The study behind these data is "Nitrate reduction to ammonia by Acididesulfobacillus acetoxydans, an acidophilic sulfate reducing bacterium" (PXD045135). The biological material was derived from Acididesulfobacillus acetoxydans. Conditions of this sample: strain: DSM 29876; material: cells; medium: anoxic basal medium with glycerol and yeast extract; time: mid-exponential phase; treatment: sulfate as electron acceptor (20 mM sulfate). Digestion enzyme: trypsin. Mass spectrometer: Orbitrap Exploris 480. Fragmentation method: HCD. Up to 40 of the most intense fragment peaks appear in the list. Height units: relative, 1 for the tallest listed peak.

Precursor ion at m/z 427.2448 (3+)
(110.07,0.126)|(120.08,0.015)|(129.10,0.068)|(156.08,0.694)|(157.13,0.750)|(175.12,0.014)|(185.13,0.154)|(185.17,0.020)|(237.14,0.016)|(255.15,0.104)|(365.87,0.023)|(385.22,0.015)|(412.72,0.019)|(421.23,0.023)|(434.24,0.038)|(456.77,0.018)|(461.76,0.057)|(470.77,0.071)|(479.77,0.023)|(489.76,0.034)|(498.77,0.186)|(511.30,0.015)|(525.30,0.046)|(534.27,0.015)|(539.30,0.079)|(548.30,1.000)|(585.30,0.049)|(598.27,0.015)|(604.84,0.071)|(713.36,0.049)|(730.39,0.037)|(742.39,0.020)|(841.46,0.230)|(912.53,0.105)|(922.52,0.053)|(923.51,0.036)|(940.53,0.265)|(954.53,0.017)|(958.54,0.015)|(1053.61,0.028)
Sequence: AIVERAEQKVH (99%)
Modifications: none; Elemental formula: C55H94N18O17; Monoisotopic mass: 1278.7044 Da; Backbone bonds with an ion: 7 of 10; Source protein: Trimethylamine methyltransferase MttB (DEACI_1268, A0A8S0Y2C3); Measured neutral mass: 1278.713 Da; Residues whose order the peaks leave open: R5-E7, Q8-K9
Marked peaks: 110.07 Imm-H | 156.08 y1 | 157.13 a2 | 185.13 b2 | 237.14 y2-H2O | 255.15 y2 | 365.87 y9+++ | 385.22 int(VER) | 434.24 y7++ | 489.76 y8-H2O++ | 498.77 y8++ | 511.30 y4 | 539.30 y9-H2O++ | 548.30 y9++ | 604.84 y10++